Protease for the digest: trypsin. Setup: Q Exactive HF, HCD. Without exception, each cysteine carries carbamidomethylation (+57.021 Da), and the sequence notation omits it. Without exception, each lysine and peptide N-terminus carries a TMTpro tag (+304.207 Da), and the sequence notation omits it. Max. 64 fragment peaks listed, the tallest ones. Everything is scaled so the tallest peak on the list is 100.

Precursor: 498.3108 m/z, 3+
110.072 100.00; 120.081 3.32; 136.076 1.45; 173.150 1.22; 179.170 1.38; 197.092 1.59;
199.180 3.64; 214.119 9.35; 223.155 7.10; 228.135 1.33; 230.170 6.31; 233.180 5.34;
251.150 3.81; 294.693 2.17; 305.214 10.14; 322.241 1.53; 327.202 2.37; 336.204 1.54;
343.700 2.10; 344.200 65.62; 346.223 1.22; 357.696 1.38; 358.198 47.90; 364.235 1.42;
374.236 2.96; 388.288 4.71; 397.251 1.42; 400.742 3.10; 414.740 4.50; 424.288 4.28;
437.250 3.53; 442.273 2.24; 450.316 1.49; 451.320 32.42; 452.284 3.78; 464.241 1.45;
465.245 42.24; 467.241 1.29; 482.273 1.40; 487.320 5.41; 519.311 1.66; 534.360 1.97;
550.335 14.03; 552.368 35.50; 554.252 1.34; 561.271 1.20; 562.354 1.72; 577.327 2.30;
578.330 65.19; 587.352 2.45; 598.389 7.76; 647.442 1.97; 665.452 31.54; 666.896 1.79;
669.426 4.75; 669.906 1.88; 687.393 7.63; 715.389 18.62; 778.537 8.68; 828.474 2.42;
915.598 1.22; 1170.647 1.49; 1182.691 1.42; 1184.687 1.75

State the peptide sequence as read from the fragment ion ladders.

Neutral mass 1491.911 Da (precursor m/z 498.3108, 3+).

From the C-terminus, the y series, with water plus one proton (19.018) as its origin:
y1 451.320: +432.302 = K(+304.21)
y2 552.368: +101.048 = T
y3 665.452: +113.084 = L/I
y4 778.537: +113.085 = L/I
y5 915.598: +137.061 = H
Step from the last y ion to MH+: 577.32 = tentatively C(+57.02) + L/I, or S + W, after taking off the terminal +304.21, order unknown

Series: b; read from: N-terminus; start: a proton (1.007):
b1 465.245: +464.238 = C(+57.02) with the terminal +304.21
b2 578.330: +113.085 = L/I
b3 715.389: +137.059 = H
b4 828.474: +113.085 = L/I
The gap from the last b ion to the whole peptide (MH+, less water) is 646.43, which corresponds to a gap of unknown composition

Answer: the peptide is CLHILTK, with calculated mass 1491.909 Da. Note that the steps do not separate L from I.

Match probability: 99%
Peaks accounted for:
ion	m/z
y1	451.320
y2	552.368
y3	665.452
y4	778.537
y5	915.598
b1	465.245
b2	578.330
b3	715.389
b3^2+	358.198
b4	828.474
b4^2+	414.740
y2-18	534.360
y3-18	647.442
a1	437.250
a2	550.335
a3	687.393
int(LH-28)	223.155
int(LH)	251.150
int(LHI)	364.235
Imm-H	110.072
cleaved tag	305.214